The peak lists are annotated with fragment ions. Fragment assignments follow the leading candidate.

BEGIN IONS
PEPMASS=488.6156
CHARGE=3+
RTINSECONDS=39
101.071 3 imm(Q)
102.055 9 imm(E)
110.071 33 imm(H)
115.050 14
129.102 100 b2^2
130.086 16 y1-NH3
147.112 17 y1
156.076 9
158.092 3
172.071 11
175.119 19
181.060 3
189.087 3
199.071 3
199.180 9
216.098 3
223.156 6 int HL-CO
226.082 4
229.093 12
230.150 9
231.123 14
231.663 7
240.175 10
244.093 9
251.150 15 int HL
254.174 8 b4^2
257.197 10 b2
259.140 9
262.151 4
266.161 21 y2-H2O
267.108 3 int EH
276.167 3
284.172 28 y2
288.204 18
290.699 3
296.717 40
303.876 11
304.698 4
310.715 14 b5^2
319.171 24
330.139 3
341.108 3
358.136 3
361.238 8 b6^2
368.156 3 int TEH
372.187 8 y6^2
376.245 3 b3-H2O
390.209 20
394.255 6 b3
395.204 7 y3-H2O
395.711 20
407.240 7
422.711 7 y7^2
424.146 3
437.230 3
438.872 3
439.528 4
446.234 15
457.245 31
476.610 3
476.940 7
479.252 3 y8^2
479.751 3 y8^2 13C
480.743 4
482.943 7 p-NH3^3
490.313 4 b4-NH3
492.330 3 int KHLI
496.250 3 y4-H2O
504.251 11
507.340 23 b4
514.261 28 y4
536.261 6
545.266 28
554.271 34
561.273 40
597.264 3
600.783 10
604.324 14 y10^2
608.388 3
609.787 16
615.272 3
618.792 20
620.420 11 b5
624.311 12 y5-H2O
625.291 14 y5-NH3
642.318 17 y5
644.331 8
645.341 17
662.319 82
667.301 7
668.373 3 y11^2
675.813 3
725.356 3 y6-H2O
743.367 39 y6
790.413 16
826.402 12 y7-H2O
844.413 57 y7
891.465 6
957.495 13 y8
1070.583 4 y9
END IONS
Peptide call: KKHLITTQTEHK
Assignment confidence: secure, 99%
Modified residues: none
Elemental formula: C64H110N20O19
Precursor error: -0.4 ppm
Intensity explained: 46%
Source protein: Cysteine desulfurase (NFS1, Q9Y697)
Residues: 146-157
Protein's organism: Homo sapiens

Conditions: This one is from Homo sapiens. Recorded for this sample: material: right atrium biopsy; clinical group: mitral valve regurgitation; fraction: 2. The protein sample was treated with trypsin for digestion. MS2 spectra: HCD, acquired on Q Exactive.